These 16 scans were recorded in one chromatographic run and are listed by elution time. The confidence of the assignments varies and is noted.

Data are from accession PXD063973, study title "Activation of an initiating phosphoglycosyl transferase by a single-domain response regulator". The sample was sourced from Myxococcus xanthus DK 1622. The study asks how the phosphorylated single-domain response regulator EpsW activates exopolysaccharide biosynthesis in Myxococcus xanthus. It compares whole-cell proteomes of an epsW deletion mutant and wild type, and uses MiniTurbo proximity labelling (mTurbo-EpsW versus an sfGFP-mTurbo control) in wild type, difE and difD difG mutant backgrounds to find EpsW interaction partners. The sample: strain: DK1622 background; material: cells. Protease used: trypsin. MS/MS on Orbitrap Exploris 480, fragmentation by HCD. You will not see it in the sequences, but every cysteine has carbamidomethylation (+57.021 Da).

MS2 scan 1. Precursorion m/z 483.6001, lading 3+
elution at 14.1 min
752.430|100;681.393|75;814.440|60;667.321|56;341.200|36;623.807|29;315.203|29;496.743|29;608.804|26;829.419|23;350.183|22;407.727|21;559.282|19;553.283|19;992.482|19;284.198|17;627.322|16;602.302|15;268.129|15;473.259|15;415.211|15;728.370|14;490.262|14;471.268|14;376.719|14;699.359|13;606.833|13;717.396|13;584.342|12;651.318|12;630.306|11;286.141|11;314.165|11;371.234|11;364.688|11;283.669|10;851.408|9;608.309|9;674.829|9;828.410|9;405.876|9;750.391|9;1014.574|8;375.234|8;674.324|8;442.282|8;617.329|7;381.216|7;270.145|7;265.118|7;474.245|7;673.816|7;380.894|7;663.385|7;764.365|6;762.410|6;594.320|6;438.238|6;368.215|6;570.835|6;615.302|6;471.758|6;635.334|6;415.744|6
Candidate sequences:
* VHPTSIPGEDKLR [0.55]
* other [0.45]
Fragment annotation:
407.73,y7^2
606.83,y11^2
617.33,b6-H2O
717.40,y6
814.44,y7
1014.57,y9

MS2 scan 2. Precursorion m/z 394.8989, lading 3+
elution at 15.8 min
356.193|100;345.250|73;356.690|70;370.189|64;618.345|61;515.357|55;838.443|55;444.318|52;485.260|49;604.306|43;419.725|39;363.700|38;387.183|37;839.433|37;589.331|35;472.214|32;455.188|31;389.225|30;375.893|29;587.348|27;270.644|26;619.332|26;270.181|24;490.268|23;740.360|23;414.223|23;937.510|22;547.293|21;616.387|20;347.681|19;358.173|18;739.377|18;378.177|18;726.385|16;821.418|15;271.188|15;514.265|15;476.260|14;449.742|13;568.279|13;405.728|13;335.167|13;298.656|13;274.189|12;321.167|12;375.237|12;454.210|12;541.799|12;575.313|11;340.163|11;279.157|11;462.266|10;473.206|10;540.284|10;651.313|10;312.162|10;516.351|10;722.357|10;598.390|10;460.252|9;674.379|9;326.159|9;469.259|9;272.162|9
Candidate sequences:
* GGKDNIT(-h2o)AVVVK [0.90]
Formula: C52H91N15O16
From protein: Protein phosphatase/cyclic nucleotide-binding domain protein (MXAN_4398, Q1D452)
Protein positions: 240-251
Protein's organism: Myxococcus xanthus
Order not fixed by the main ion series: G2-D4, V11-K12
Fragment annotation:
270.18,internal-AVV
326.16,b7-NH3^2
340.16,b4-H2O
345.25,y3
358.17,b4
370.19,b8^2
375.89,y11^3
389.23,precursor-NH3^3
419.73,b9^2
444.32,y4
454.21,b5-H2O
455.19,b5-NH3
460.25,b10-H2O^2
462.27,y9-NH3^2
469.26,b10^2
472.21,b5
515.36,y5
568.28,b6-NH3
598.39,y6
651.31,b7-NH3
739.38,b8
821.42,b9-NH3
838.44,b9
937.51,b10

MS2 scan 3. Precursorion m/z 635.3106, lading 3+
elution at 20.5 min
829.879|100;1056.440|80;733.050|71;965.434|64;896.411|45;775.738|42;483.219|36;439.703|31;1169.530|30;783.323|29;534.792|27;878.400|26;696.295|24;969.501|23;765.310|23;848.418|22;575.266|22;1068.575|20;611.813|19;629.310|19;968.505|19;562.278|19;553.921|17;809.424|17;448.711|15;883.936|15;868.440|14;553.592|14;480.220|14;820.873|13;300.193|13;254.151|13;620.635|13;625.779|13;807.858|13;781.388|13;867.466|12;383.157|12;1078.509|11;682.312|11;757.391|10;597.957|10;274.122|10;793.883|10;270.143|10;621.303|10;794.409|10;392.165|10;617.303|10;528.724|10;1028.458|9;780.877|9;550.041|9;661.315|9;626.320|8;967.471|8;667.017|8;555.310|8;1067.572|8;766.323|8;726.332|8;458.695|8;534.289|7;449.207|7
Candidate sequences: unknown

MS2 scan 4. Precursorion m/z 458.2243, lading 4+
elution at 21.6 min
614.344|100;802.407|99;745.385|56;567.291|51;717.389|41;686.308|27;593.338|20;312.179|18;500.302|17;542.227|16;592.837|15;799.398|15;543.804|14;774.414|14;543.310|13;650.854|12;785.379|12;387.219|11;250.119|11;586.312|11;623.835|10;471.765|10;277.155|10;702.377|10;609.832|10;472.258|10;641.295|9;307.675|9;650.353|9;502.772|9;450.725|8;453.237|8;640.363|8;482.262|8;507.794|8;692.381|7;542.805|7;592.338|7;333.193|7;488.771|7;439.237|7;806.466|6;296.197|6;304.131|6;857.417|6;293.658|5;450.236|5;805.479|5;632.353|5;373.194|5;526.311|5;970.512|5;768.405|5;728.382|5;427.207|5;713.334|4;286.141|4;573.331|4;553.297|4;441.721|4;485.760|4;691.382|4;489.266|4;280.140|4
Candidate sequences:
* LREDGDLLNYVN(deam)DHR [0.85]
* other [0.15]
Formula: C77H120N24O28
From protein: adenosine deaminase (add, Q1DC52)
Protein positions: 228-242
Protein's organism: Myxococcus xanthus
Order not fixed by the main ion series: L1-G5, L8-Y10, H14-R15
Fragment annotation:
286.14,b5^2
312.18,y2
427.21,y3
542.23,y4
641.30,y5
686.31,b6
799.40,b7

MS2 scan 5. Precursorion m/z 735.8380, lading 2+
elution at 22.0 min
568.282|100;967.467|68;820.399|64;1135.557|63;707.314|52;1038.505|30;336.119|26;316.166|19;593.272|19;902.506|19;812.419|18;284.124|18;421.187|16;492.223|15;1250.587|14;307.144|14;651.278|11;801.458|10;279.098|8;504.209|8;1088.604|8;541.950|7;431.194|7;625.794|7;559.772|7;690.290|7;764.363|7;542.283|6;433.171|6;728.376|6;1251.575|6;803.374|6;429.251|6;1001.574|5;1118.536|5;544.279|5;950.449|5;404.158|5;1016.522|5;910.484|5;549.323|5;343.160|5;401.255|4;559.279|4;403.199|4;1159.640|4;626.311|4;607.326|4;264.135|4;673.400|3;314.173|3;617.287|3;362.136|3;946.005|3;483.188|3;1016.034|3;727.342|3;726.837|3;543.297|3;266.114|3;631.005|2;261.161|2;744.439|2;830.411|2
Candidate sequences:
* GYDPAFLNTANCK [0.99]
Formula: C64H95N17O21S
From protein: Citrate synthase (gltA, Q1D6L0)
Protein positions: 45-57
Protein's organism: Myxococcus xanthus
Peptide ends: one end was not made by the enzyme
Order not fixed by the main ion series: G1-Y2, C12-K13
Fragment annotation:
261.16,internal-FL
279.10,internal-YD
284.12,internal-DPA
307.14,y2
316.17,internal-PAF
336.12,b3
404.16,y3-NH3
421.19,y3
429.25,internal-PAFL
431.19,internal-DPAF
433.17,b4
492.22,y4
504.21,b5
543.30,internal-PAFLN
559.28,y10-H2O^2
559.77,y10-NH3^2
568.28,y10^2
593.27,y5
617.29,y11-NH3^2
625.79,y11^2
651.28,b6
690.29,y6-NH3
707.31,y6
726.84,precursor-H2O^2
727.34,precursor-H2O^2 M+1
764.36,b7
803.37,y7-NH3
820.40,y7
950.45,y8-NH3
967.47,y8
1038.51,y9
1118.54,y10-NH3
1135.56,y10
1250.59,y11

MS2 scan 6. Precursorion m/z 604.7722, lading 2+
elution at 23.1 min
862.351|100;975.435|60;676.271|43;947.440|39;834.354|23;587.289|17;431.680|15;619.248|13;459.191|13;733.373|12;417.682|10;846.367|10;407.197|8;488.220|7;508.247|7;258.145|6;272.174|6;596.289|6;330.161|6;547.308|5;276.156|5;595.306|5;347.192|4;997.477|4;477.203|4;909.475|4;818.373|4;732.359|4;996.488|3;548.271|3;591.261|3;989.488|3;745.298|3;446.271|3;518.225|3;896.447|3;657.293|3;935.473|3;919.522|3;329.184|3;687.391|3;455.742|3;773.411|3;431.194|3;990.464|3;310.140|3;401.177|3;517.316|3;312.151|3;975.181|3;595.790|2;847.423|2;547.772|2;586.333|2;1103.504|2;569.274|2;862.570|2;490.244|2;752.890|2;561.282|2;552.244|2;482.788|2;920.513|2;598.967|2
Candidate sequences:
* RDESMGWLQS [0.99]
Formula: C50H77N15O18S
From protein: NADH-quinone oxidoreductase subunit B (nuoB, Q1D8S3)
Protein positions: 14-23
Protein's organism: Myxococcus xanthus
Peptide ends: one end was not made by the enzyme
Order not fixed by the main ion series: R1-E3, S4-M5
Fragment annotation:
329.18,y3-H2O
347.19,y3
401.18,b3
431.68,b7^2
488.22,b8^2
552.24,b9^2
619.25,b5
676.27,b6
834.35,a7
862.35,b7
947.44,a8
975.44,b8

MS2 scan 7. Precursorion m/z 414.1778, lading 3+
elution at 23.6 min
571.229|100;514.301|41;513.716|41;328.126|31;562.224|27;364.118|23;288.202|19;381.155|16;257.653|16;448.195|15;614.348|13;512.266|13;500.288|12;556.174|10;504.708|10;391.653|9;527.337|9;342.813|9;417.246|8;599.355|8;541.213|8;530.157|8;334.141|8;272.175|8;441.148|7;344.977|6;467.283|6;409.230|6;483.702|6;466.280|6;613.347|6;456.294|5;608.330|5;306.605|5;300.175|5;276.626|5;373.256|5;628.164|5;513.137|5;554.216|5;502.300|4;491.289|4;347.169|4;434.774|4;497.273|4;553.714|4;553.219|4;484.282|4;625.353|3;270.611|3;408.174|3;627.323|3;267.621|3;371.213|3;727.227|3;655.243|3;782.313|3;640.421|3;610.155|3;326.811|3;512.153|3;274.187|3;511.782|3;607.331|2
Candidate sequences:
* VDMLDDPELR plus a calcium ion in place of two protons (+37.947 Da), site not determined [0.90]
Fragment annotation:
257.65,y4^2
288.20,y2
342.81,y8^3
381.16,y9^3
391.65,y6^2
408.17,precursor-H2O^3
417.25,y3
448.20,y7^2
497.27,y4-NH3
504.71,y8-H2O^2
513.72,y8^2
514.30,y4
562.22,y9-H2O^2
571.23,y9^2
727.23,b6

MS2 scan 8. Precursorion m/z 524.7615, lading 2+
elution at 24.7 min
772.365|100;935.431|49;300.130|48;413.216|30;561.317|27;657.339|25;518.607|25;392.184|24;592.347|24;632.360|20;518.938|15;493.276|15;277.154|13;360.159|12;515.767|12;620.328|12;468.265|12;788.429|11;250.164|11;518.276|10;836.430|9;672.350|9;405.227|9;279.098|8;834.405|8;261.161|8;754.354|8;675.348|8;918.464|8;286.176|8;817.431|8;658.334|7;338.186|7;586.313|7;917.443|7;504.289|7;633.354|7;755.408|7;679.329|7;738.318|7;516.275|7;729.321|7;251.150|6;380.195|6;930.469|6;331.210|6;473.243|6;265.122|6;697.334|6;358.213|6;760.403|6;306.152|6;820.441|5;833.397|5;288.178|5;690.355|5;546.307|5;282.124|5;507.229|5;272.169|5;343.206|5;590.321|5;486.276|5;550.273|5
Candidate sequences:
* IYDMILSHG [0.99]
Formula: C47H73N11O14S
From protein: PrkA protein (prkA, Q1D060)
Protein positions: 52-60
Protein's organism: Myxococcus xanthus
Peptide ends: one end was not made by the enzyme
Order not fixed by the main ion series: M4-I5, H8-G9
Fragment annotation:
277.15,b2
282.12,y3-H2O
300.13,y3
358.21,internal-MIL
360.16,internal-DMI
392.18,b3
413.22,y4
473.24,internal-DMIL
657.34,y6
754.35,y7-H2O
772.37,y7
836.43,b7
935.43,y8

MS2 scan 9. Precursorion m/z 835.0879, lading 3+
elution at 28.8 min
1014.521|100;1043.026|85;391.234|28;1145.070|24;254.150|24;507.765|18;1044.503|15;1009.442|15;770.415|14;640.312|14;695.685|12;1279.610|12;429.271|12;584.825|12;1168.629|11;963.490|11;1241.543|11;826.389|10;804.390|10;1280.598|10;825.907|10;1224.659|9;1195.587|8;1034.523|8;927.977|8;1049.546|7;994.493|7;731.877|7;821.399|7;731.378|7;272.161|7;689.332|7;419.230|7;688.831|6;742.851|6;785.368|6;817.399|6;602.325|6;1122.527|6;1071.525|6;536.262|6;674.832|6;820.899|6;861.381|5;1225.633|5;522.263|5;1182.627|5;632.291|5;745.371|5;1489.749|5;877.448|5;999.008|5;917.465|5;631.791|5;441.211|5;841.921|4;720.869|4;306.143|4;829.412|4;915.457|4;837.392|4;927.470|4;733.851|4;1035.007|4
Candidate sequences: unknown

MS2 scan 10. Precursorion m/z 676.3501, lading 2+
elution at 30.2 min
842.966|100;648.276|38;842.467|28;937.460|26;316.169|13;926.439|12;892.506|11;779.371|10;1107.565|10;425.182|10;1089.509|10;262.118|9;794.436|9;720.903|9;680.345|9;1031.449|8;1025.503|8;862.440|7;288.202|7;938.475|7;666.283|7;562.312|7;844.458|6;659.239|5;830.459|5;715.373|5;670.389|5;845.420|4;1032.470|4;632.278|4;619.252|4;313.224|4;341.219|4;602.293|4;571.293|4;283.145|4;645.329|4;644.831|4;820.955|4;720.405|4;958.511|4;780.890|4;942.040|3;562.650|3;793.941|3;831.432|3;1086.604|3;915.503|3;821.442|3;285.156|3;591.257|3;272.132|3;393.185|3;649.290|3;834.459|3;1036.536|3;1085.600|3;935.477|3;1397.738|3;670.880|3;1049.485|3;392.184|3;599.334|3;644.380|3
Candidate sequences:
* LMAVPDVLDAASK with a sodium ion in place of a proton (+21.982 Da) (unlocalised) [0.40]
* other [0.60]
Fragment annotation:
316.17,b3
649.29,b6
937.46,y9
1036.54,y10
1107.57,y11

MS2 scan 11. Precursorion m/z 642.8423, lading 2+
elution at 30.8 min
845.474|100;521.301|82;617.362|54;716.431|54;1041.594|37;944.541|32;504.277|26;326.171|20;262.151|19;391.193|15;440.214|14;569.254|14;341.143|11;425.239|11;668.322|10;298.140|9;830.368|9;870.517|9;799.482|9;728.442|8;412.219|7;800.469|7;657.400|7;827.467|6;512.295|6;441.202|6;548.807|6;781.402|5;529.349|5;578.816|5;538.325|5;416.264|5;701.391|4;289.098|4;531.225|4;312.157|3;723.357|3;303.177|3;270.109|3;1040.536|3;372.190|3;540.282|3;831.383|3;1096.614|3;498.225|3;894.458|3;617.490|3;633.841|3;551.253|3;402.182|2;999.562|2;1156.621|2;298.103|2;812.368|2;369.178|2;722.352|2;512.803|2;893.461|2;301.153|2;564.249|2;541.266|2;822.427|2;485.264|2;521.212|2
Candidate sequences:
* AGDPVEVLLESR [0.99]
Formula: C55H93N15O20
From protein: Small ribosomal subunit protein bS1 (rpsA, Q1D5U8)
Protein positions: 81-92
Protein's organism: Myxococcus xanthus
Peptide ends: one end was not made by the enzyme
Order not fixed by the main ion series: A1-G2, S11-R12
Fragment annotation:
262.15,y2
270.11,internal-GDP
312.16,internal-DPV
326.17,internal-PVE
341.14,b4
369.18,internal-GDPV
391.19,y3
412.22,a5
425.24,internal-PVEV
440.21,b5
504.28,y4
512.30,y9-H2O^2
521.30,y9^2
538.33,internal-PVEVL
569.25,b6
578.82,y10^2
617.36,y5
633.84,precursor-H2O^2
668.32,b7
716.43,y6
781.40,b8
827.47,y7-H2O
845.47,y7
944.54,y8
1041.59,y9
1156.62,y10

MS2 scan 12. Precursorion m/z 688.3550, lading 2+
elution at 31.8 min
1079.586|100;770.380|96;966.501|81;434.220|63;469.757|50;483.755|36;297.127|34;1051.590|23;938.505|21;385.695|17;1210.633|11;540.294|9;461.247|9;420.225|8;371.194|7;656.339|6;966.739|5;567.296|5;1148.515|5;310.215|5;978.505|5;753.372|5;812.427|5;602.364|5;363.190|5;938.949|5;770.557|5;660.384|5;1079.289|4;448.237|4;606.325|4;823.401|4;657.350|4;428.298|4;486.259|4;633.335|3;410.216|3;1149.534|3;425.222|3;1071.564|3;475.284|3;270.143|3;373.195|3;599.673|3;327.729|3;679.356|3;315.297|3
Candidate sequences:
* AAIRDENPVLMF [0.50]
* AAIRDENPVIMF [0.50]
The sequence fits with Ile and with Leu.
Fragment annotation, taking the likeliest candidate:
297.13,y2
310.22,internal-PVL
385.70,b7^2
410.22,y3
434.22,b8^2
483.76,b9^2
540.29,b10^2
606.33,y5
656.34,b6
679.36,precursor-H2O^2
770.38,b7
938.51,a9
966.50,b9
1051.59,a10
1079.59,b10
1210.63,b11

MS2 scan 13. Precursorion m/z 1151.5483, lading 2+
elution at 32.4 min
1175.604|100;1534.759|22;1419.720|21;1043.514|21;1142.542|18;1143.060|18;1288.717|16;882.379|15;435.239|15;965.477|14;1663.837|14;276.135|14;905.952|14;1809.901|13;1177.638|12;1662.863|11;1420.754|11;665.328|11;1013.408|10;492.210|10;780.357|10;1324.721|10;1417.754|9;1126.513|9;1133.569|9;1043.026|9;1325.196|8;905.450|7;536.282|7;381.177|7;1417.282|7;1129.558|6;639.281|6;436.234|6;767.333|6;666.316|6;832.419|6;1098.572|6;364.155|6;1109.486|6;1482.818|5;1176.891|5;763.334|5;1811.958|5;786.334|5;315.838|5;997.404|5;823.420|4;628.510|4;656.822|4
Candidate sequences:
* TDFQFQDMLPLGKDETPYR picked at isotope +1 [0.99]
Formula: C103H153N25O33S
From protein: Fumarate hydratase class I (fumB, Q1D7K8)
Protein positions: 26-44
Protein's organism: Myxococcus xanthus
Order not fixed by the main ion series: T1-D2, P10-L11, G12-K13, P17-R19
Fragment annotation:
276.14,internal-FQ
364.16,b3
435.24,y3
492.21,b4
536.28,y4
639.28,b5
665.33,y5
763.33,y6-NH3
767.33,b6
780.36,y6
882.38,b7
905.45,y15^2
905.95,y15^2 M+1
965.48,y8
1013.41,b8
1043.03,y17^2
1109.49,b9-NH3
1126.51,b9
1142.54,precursor-NH3^2
1175.60,y10
1288.72,y11
1419.72,y12
1534.76,y13
1809.90,y15

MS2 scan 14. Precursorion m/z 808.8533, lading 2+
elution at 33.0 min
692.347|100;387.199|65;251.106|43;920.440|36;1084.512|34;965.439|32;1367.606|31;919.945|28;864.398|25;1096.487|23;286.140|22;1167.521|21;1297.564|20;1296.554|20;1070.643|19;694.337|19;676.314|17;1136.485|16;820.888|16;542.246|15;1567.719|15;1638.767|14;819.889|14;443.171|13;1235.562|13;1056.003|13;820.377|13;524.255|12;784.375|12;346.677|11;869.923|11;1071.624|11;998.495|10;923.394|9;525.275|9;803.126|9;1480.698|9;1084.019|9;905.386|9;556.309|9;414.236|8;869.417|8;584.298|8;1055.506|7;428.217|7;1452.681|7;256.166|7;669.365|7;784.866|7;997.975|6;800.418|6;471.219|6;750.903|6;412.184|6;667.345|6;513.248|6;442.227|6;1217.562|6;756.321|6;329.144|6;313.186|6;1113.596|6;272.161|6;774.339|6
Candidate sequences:
* MGIGTAYPTDEVMTM [0.85]
* other [0.15]
Formula: C68H109N15O24S3
From protein: Cell shape-determining protein MreB (mreB, A0A7Y4M679)
Protein positions: 218-232
Protein's organism: Myxococcus xanthus
Peptide ends: one end was not made by the enzyme
Order not fixed by the main ion series: M1-Y7, P8-E11, T14-M15
Fragment annotation:
251.11,y2
513.25,b6-H2O
676.31,b7-H2O
694.34,b7
905.39,y8-H2O
923.39,y8
1136.49,b11
1217.56,b12-H2O
1235.56,b12
1297.56,y12-H2O

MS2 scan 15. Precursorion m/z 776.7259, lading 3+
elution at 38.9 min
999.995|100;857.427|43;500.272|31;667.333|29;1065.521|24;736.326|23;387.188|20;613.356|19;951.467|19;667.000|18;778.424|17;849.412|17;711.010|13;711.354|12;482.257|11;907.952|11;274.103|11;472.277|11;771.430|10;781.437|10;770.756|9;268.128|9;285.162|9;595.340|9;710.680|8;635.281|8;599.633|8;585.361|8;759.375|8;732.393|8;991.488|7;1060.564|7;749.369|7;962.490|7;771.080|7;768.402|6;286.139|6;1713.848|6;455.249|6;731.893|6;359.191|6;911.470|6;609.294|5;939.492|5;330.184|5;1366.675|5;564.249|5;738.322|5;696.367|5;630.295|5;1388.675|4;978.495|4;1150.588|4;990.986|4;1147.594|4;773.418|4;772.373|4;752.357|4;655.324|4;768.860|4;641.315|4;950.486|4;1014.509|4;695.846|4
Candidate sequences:
* VVMPSTPLDAYGLLITACQEK with a sodium ion in place of a proton (+21.982 Da) (unlocalised) [0.90]
From protein: 2-oxoisovalerate dehydrogenase complex, E1 component, beta subunit (MXAN_4565, Q1D3P0)
Protein positions: 137-157
Protein's organism: Myxococcus xanthus
Fragment annotation:
268.13,internal-PST-H2O
286.14,internal-PST
330.18,b3
387.19,y3-NH3
564.25,y4
635.28,y5
667.00,y18^3
667.33,y18^3 M+1
710.68,y19^3
711.01,y19^3 M+1
736.33,y6
752.36,y13^2
849.41,y7
857.43,y15^2
907.95,y16^2
951.47,y17^2
962.49,y8
990.99,y18-H2O^2
991.49,y18-NH3^2
1000.00,y18^2
1065.52,y19^2
1366.68,b13
1713.85,y15

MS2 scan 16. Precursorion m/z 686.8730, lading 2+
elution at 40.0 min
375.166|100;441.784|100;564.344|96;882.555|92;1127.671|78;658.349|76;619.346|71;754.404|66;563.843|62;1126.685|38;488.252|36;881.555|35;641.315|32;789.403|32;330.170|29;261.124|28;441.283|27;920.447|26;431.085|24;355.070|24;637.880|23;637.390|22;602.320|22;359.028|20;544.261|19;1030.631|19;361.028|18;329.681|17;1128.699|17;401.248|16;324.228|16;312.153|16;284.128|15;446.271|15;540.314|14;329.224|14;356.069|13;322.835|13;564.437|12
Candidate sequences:
* ITDVDPIPYNLL [0.75]
* other [0.25]
Fragment annotation:
312.15,b3-H2O
330.17,b3
544.26,b5
602.32,y5-NH3
619.35,y5
641.32,b6
754.40,b7